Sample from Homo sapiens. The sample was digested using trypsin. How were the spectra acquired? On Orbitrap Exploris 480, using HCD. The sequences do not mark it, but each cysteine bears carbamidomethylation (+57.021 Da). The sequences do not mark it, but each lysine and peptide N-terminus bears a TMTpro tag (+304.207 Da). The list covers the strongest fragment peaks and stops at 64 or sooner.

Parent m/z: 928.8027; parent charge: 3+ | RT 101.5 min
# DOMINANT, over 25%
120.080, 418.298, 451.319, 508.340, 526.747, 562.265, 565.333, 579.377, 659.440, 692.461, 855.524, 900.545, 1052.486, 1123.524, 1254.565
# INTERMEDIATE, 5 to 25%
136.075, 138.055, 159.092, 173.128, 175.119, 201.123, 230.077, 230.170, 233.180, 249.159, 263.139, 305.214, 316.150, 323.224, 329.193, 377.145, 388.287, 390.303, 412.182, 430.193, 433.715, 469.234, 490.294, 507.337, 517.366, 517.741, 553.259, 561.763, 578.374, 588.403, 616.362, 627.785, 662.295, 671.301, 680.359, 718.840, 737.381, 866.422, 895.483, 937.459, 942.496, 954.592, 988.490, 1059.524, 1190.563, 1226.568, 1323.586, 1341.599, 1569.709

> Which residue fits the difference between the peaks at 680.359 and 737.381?
Observed 57.022, residue mass 57.021, matched to glycine (G).

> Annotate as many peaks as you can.
120.080 = Imm-F, 136.075 = Imm-Y, 173.128 = internal SL-CO, 201.123 = internal SL, 230.077 = internal DGG, 263.139 = internal VY, 305.214 = intact tag, 316.150 = internal SLD, 377.145 = internal DGGF, 390.303 = a(1), 418.298 = b(1), 451.319 = y(1), 508.340 = y(2), 565.333 = b(2), 579.377 = y(3), 616.362 = b(3)-CH4SO, 680.359 = b(3), 692.461 = y(4), 737.381 = b(4), 855.524 = y(5), 866.422 = b(5), 937.459 = b(6), 954.592 = y(6), 988.490 = b(7)-CH4SO, 1052.486 = b(7), 1059.524 = b(8)-CH4SO, 1123.524 = b(8), 1190.563 = b(9)-CH4SO, 1226.568 = a(9), 1254.565 = b(9), 1323.586 = b(10)-H2O, 1341.599 = b(10), 1569.709 = b(12)

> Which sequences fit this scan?
IM[Oxidation]N[Deamidated]GEADAMSLDGGFVYIAGK
ID confidence: 0.99
Close rivals: nothing close

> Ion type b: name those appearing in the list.
b1, b2, b3, b4, b5, b6, b7, b8, b9, b10 and b12.

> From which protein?
Serotransferrin (TF, P02787), residues 400 to 420.